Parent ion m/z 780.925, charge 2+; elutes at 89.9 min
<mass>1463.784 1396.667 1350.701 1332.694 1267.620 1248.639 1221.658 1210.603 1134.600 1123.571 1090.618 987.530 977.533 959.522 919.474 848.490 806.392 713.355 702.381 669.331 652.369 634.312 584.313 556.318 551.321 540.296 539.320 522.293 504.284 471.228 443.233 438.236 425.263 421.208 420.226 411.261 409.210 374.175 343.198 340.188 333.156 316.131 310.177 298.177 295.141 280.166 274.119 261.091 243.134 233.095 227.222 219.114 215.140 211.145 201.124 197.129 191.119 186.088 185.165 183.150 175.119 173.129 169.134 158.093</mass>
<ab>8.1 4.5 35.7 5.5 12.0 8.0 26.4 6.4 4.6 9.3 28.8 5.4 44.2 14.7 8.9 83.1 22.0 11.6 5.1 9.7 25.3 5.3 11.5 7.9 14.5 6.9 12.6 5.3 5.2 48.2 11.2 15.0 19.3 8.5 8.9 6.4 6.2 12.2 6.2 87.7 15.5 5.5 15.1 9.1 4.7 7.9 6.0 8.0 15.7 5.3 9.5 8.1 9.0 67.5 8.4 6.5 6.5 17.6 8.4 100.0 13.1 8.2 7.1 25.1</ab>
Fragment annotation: 169.134 is int(PV-CO), 173.129 is int(VT-CO), 183.150 is a2+, 197.129 is int(PV), 201.124 is int(VT), 211.145 is b2+, 215.140 is int(TL), 233.095 is int(EM-CO), 243.134 is int(LE), 261.091 is int(EM), 280.166 is int(PVT-H2O), 298.177 is int(PVT), 310.177 is y2+, 340.188 is b3+, 343.198 is int(TLQ), 374.175 is int(LEM), 411.261 is int(PVTL), 420.226 is y3-H2O+, 421.208 is y3-NH3+, 438.236 is y3+, 443.233 is a4+, 471.228 is b4+, 539.320 is int(PVTLQ), 551.321 is y4+, 556.318 is a5+, 584.313 is b5+, 652.369 is y5+, 702.381 is int(PVTLQY), 713.355 is b6+, 848.490 is y7+, 959.522 is y8-H2O+, 977.533 is y8+, 1090.618 is y9+, 1221.658 is y10+, 1332.694 is y11-H2O+, 1350.701 is y11+, 1463.784 is y12+
Suggested sequence: PLEMIEPVTLQYK
P(correct): 0.99
Runners-up: none
Modifications: none
Elemental formula: C72H117N15O21S
Calculated mass: 1559.8269 Da
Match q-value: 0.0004
Residues the ladder does not order: P7-V8, Y12-K13

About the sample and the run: organism=Danio rerio. Digested with trypsin. MS2 fragmentation method: HCD.